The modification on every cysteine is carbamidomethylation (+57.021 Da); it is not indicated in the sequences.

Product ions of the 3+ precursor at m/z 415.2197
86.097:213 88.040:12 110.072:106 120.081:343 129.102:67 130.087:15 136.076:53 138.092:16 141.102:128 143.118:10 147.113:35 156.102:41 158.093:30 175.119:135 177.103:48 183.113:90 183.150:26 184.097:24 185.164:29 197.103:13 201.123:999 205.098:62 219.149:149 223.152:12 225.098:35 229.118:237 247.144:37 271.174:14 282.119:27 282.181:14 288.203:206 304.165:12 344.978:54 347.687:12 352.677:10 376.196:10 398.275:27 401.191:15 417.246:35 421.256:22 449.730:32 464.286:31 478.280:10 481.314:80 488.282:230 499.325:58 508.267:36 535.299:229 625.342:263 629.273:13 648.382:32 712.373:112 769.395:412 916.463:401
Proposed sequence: DLVFGSHAELR
ID confidence: 0.99
Alternative assignments: none
Mods: none | Elemental formula: C55H86N16O17 | Calculated mass: 1242.6357 Da | Explained intensity: 79% | Bonds covered: 9 of 10 | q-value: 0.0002 | Source protein: Catalase-peroxidase (katG, A0AA44WD45) | Organism: Verticillium dahliae | Neutral mass: 1242.637 Da | Residues whose order the peaks leave open: D1-L2
Fragment annotation:
86.097 213 immonium L/I
88.040 12 a1
110.072 106 immonium H
120.081 343 immonium F
129.102 67 unknown
130.087 15 unknown
136.076 53 unknown
138.092 16 unknown
141.102 128 unknown
143.118 10 unknown
147.113 35 unknown
156.102 41 unknown
158.093 30 y1-NH3
175.119 135 y1
177.103 48 int(FG-CO)
183.113 90 unknown
183.150 26 unknown
184.097 24 unknown
185.164 29 unknown
197.103 13 int(SH-CO)
201.123 999 a2
205.098 62 int(FG)
219.149 149 int(VF-CO)
223.152 12 unknown
225.098 35 int(SH)
229.118 237 b2
247.144 37 int(VF)
271.174 14 y2-NH3
282.119 27 int(GSH)
282.181 14 unknown
288.203 206 y2
304.165 12 y5-H2O++
344.978 54 unknown
347.687 12 y6-H2O++
352.677 10 unknown
376.196 10 y7-H2O++
398.275 27 unknown
401.191 15 unknown
417.246 35 y3
421.256 22 unknown
449.730 32 y8-H2O++
464.286 31 unknown
478.280 10 unknown
481.314 80 unknown
488.282 230 y4
499.325 58 unknown
508.267 36 y9++
535.299 229 unknown
625.342 263 y5
629.273 13 unknown
648.382 32 unknown
712.373 112 y6
769.395 412 y7
916.463 401 y8

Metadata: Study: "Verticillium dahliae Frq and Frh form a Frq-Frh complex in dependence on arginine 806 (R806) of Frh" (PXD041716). Species of origin: Verticillium dahliae JR2. Experimental condition: strain: JR2; material: mycelium; medium: simulated xylem medium; time: 2 days; extract: GFP pull-down eluate. The peptides come from proteins digested with trypsin. MS used: Q Exactive HF. Processing: isotope clusters collapsed and converted to charge 1; other peaks left as measured.